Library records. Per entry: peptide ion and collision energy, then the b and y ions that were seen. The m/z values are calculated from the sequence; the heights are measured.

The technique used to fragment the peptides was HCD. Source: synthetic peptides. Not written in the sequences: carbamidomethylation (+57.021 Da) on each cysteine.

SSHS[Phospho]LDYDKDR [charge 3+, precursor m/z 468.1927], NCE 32
533.268(999) [y4] / 348.669(919) [y5²⁺] / 418.241(869) [y3] / 175.119(490) [y1] / 290.146(390) [y2]
696.331(310) [y5] / 707.240(310) [b6] / 267.138(160) [y4²⁺] / 209.624(150) [y3²⁺] / 406.183(140) [y6²⁺]
811.358(130) [y6] / 175.071(110) [b2] / 462.725(80) [y7²⁺] / 614.753(80) [y9²⁺] / 354.123(60) [b6²⁺]
546.224(60) [y8²⁺] / 924.442(50) [y7] / 479.129(40) [b4] / 658.269(30) [y10²⁺]

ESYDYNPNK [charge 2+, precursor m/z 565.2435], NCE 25
358.208(999) [y3] / 750.342(749) [y6] / 472.251(639) [y4] / 635.315(609) [y5] / 913.405(410) [y7]
457.206(270) [y7²⁺] / 217.082(160) [b2] / 261.156(90) [y2] / 147.113(80) [y1] / 1000.437(80) [y8]
500.722(30) [y8²⁺] / 495.172(20) [b4] / 658.235(20) [b5] / 772.278(20) [b6]

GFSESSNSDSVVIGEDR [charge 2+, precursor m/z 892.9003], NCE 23
476.210(999) [y4] / 589.294(609) [y5] / 688.362(470) [y6] / 1364.629(280) [y13] / 1277.597(250) [y12]
1309.591(250) [b13] / 1076.522(230) [y10] / 1190.565(200) [y11] / 790.855(190) [y15²⁺] / 874.463(170) [y8]
989.490(170) [y9] / 1196.507(170) [b12] / 290.146(120) [y2] / 1097.438(110) [b11] / 787.431(100) [y7]
864.390(100) [y16²⁺] / 508.204(80) [b5] / 292.129(70) [b3] / 205.097(60) [b2] / 911.338(60) [b9]
419.188(50) [y3] / 421.172(50) [b4] / 747.339(50) [y14²⁺] / 175.119(40) [y1] / 709.279(40) [b7]
796.311(40) [b8] / 1493.671(40) [y14] / 1495.655(40) [b15] / 595.236(30) [b6] / 1580.703(30) [y15]
1366.612(20) [b14] / 682.818(10) [y13²⁺] / 1610.682(10) [b16]

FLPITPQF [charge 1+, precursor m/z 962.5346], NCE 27
391.198(999) [y3] / 702.382(400) [y6] / 492.245(240) [y4] / 572.344(120) [b5] / 358.213(60) [b3]
294.145(50) [y2] / 261.160(40) [b2] / 471.297(30) [b4]

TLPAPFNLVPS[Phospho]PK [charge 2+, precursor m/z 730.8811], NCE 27
623.815(999) [y11²⁺] / 539.770(519) [y9²⁺] / 1078.533(330) [y9] / 1246.623(210) [y11] / 508.217(170) [y4]
215.139(110) [b2] / 607.285(50) [y5] / 834.412(40) [y7] / 1149.570(40) [y10] / 244.166(30) [y2]
312.192(30) [b3] / 383.229(30) [b4] / 680.357(20) [y12²⁺] / 720.369(20) [y6] / 953.545(10) [b9]

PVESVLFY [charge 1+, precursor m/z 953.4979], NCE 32
326.171(999) [b3] / 413.203(799) [b4] / 197.128(490) [b2] / 512.271(350) [b5] / 625.356(210) [b6]
329.150(90) [y2] / 772.424(30) [b7]

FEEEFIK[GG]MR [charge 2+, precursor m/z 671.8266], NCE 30
1066.535(999) [y7] / 808.450(709) [y5] / 277.118(699) [b2] / 548.297(659) [y3] / 661.381(569) [y4]
937.492(559) [y6] / 406.161(280) [b3] / 306.159(230) [y2] / 535.203(140) [b4] / 175.119(130) [y1]
1195.578(130) [y8] / 682.272(50) [b5] / 598.292(40) [y8²⁺] / 404.729(30) [y5²⁺] / 519.251(30) [b7²⁺]
1037.494(30) [b7] / 331.194(20) [y4²⁺] / 533.771(20) [y7²⁺]

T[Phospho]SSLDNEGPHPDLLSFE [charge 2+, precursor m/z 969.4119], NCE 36
295.129(999) [y2] / 148.060(519) [y1] / 820.409(290) [y7] / 1111.542(210) [y10] / 1354.627(130) [y12]
1469.654(120) [y13] / 382.161(110) [y3] / 735.331(110) [y13²⁺] / 269.053(100) [b2] / 1054.520(100) [y9]
1582.738(80) [y14] / 495.245(50) [y4] / 1240.584(50) [y11]

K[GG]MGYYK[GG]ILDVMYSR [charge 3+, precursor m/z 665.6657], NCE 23
770.350(999) [y6] / 883.434(729) [y7] / 613.324(599) [b8²⁺] / 556.781(500) [b7²⁺] / 556.255(390) [y4]
670.837(340) [b9²⁺] / 500.239(320) [b6²⁺] / 655.323(320) [y5] / 720.371(320) [b10²⁺] / 996.518(240) [y8]
425.214(200) [y3] / 811.406(180) [y12²⁺] / 374.186(160) [b2] / 757.334(160) [b5] / 999.472(140) [b6]
785.891(130) [b11²⁺] / 1112.556(130) [b7] / 594.270(110) [b4] / 701.363(80) [y10²⁺] / 619.832(60) [y9²⁺]
262.151(50) [y2] / 442.221(50) [y7²⁺] / 175.119(40) [y1] / 498.763(30) [y8²⁺] / 867.423(30) [b12²⁺]